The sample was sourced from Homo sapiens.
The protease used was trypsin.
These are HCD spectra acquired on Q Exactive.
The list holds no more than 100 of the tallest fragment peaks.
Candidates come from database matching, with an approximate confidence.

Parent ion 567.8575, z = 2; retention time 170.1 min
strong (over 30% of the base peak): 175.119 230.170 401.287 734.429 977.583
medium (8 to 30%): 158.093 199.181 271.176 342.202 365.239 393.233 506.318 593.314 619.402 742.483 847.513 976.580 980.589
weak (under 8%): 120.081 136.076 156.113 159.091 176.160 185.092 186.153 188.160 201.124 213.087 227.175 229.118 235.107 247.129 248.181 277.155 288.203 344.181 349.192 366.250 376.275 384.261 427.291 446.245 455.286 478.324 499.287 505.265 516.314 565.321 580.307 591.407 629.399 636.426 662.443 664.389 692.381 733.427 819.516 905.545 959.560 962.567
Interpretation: (+229.16)-YILDLLR
Probability: 0.85
Alternatives: (+229.16)-YLLDLLR, 0.10
Mass alone cannot separate the I and L versions.
Molecular formula: C51[13C]4H92N11[15N]O13; Precursor mass error: -0.6 ppm; Bonds covered: 6 of 6; Observed mass: 1133.700 Da; Order not shown by the fragments: none
Ions assigned under the best match: y1 at 175.119, y2 at 288.203, y3 at 401.287, y4 at 516.314, y5 at 629.399, y6 at 742.483, b1 at 393.233, b2 at 506.318, b3 at 619.402, b4 at 734.429, b5 at 847.513, y1-NH3 at 158.093, y2-NH3 at 271.176, y3-NH3 at 384.261, y4-NH3 at 499.287, a1 at 365.239, a2 at 478.324, a3 at 591.407, a5 at 819.516, internal IL-CO at 199.181, internal LD-CO at 201.124, internal IL at 227.175, internal LD at 229.118, internal ILD at 342.202, internal ILDL at 455.286, imm Y at 136.076, whole tag at 230.170